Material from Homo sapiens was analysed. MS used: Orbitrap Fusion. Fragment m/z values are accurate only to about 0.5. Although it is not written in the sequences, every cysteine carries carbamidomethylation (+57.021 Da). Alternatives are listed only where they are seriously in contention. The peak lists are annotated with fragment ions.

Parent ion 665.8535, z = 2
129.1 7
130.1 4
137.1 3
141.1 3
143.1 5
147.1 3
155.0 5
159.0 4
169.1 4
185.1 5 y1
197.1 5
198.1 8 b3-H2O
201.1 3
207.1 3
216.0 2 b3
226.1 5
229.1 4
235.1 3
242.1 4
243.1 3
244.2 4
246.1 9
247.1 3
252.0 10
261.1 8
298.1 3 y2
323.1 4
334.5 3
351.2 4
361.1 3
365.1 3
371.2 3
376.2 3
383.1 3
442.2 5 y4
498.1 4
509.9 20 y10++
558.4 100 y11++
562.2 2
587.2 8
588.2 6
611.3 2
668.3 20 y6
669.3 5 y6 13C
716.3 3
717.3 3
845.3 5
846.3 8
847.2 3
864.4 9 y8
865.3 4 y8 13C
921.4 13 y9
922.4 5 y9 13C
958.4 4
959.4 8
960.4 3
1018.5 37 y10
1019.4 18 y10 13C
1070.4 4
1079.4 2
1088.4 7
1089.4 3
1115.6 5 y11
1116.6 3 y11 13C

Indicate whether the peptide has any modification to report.
Yes. Modification list: a heavy SILAC label on R14.

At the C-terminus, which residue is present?
It is arginine (R).

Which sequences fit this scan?
GSAPPGPVPEGSIR(+10), probability 99%

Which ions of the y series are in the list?
y1, y2, y4, y6, y8, y9, y10 and y11.

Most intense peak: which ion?
mz=558.4; ion=y11++; description=the last 11 residues (PPGPVPEGSIR), charge 2+

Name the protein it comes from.
Glutathione S-transferase omega-1 (GSTO1, P78417), residues 12 to 25.

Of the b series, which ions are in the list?
b3.